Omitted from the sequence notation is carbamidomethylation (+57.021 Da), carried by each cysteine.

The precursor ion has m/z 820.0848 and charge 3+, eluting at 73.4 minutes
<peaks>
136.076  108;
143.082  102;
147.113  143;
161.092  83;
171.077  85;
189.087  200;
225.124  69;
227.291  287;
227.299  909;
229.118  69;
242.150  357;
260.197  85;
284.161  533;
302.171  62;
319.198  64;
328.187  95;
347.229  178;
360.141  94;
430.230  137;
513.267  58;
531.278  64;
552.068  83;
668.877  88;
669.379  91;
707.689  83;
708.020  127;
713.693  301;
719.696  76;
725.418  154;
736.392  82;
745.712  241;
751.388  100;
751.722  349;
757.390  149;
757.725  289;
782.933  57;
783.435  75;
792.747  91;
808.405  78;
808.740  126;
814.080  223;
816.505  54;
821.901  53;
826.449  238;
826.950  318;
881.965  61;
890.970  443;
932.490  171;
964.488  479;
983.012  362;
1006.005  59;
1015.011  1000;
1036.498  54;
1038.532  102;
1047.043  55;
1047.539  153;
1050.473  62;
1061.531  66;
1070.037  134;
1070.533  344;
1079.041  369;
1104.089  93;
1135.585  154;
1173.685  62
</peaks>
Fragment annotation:
1015.011,y17^2
284.161,b3-18
964.488,y16^2
890.970,y15^2
1079.041,y18^2
983.012,y17-64^2
242.150,internal LQ
1070.533,y18-17^2
826.950,y14^2 13C
757.725,y19^3 13C
826.449,y14^2
814.080,p-18^3
189.087,b2
347.229,y3
932.490,y16-64^2
1135.585,y19^2
725.418,y12^2
757.390,y19^3
147.113,y1
430.230,b4
1070.037,y18-18^2
136.076,imm(Y)
669.379,y11^2 13C
668.877,y11^2
171.077,b2-18
260.197,y2
161.092,a2
719.696,y18^3
783.435,y13^2 13C
229.118,internal DI
531.278,b5
302.171,b3
1173.685,y10
881.965,y15-18^2
1006.005,y17-18^2
513.267,b5-18
782.933,y13^2
1047.043,y18-64^2
Possible sequences:
1. STLQTM(+15.99)ESDIYTEVRELVSLK (confidence 99%)
Mods: oxidation on M6; Elemental formula: C105H176N26O39S; Precursor error: +0.7 ppm; Matched intensity: 66%; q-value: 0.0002; From protein: Cytoskeleton-associated protein 4 (CKAP4, Q07065); Species: Homo sapiens; Residues whose order the peaks leave open: S1-T2, T12-V18

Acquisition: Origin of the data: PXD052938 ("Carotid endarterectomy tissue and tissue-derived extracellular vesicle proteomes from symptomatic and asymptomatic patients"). Species: Homo sapiens. The protein sample was treated with trypsin for digestion. Note that the data were acquired on Orbitrap Exploris 480 with HCD fragmentation.